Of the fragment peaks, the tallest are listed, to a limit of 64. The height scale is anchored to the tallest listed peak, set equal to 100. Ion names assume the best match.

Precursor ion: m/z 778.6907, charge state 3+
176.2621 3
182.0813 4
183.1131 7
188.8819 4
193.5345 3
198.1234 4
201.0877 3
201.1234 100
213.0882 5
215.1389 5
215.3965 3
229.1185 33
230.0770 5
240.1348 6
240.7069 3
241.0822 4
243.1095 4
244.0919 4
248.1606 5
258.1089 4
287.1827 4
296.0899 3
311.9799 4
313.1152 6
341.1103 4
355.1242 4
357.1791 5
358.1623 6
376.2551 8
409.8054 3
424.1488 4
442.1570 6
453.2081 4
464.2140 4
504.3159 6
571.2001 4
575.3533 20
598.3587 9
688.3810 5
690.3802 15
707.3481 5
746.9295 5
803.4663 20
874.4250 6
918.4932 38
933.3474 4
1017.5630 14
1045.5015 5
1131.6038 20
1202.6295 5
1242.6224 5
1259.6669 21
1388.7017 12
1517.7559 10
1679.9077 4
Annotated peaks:
201.12  a(2)
918.49  y(8)
229.12  b(2)
1259.67  y(12)
803.47  y(7)
575.35  y(5)
1131.60  y(10)
690.38  y(6)
1017.56  y(9)
1388.70  y(13)
1517.76  y(14)
376.26  y(3)
874.43  y(16) 2+
504.32  y(4)
358.16  b(3)
248.16  y(2)
230.08  internal-DN
258.11  internal-EGA
243.11  internal-GAN
Ranked matches:
1. DLEDNTEEEGANVDLDAQKTK (confidence 99%)
Modifications: none
Formula: C94H152N26O43
Calculated monoisotopic mass: 2333.0507 Da
Mass error: -0.2 ppm
Explained intensity: 68%
Bonds covered: 15 of 20
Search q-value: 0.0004
From protein: 26S protease regulatory subunit 6A (rpt-5, O76371)
Residues: 91-111
Taxon: Caenorhabditis elegans
Observed mass: 2333.050 Da

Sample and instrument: The sample was prepared from Caenorhabditis elegans. Conditions of this sample: strain: syp-4::ha(ie29); gfp::cosa-1(meIs8); genotype: HA-tagged SYP-4, GFP-tagged COSA-1; material: meiotic nuclei from germline; time: young adult (48 hours after L1); medium: peptone-enriched nematode growth medium with E. coli OP50; treatment: bait: anti-HA antibody (SYP-4::HA); extract: anti-HA immunoprecipitation, in-gel digestion. The protein sample was treated with chymotrypsin for digestion.